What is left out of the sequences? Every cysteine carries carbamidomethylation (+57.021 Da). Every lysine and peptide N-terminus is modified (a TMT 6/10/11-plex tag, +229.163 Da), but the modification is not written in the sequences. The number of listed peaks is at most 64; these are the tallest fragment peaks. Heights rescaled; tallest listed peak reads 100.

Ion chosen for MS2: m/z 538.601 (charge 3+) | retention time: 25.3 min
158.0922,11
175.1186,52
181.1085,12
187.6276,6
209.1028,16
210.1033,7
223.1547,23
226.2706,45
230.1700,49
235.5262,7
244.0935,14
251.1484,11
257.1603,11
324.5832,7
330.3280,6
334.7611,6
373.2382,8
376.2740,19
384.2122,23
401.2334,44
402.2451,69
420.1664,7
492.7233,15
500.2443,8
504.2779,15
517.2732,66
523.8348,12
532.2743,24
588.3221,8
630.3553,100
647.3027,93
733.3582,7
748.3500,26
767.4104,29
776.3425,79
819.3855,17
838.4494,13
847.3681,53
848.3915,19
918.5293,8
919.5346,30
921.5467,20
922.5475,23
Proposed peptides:
1. GNMDEAHIDQVR (0.99)
Modifications: only the fixed ones; Elemental formula: C63[13C]4H109N20[15N]O23S; Monoisotopic mass: 1612.7830 Da; Matched intensity: 73%; Species: Homo sapiens; Order taken from the database: G1-N2, Q10-V11
Labelled peaks:
175.1186	y1
402.2451	y3
517.2732	y4
630.3553	y5
767.4104	y6
384.2122	y6²⁺
838.4494	y7
401.2334	b2
532.2743	b3
647.3027	b4
776.3425	b5
492.7233	b7²⁺
158.0922	y1-NH3
257.1603	y2-NH3
500.2443	y4-NH3
373.2382	a2
504.2779	a3
748.3500	a5
181.1085	internal AH-CO
209.1028	internal AH
223.1547	internal HI-CO
244.0935	internal DQ
251.1484	internal HI
230.1700	intact tag

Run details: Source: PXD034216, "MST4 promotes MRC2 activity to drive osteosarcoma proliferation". Derived from Homo sapiens. Sample details: strain: SaOS-2; material: osteosarcoma cells; tmt mix: MST4 overexpression and empty vector control, three replicates each. The proteins had been digested by trypsin. Spectra were acquired by HCD fragmentation; the instrument was Orbitrap Fusion.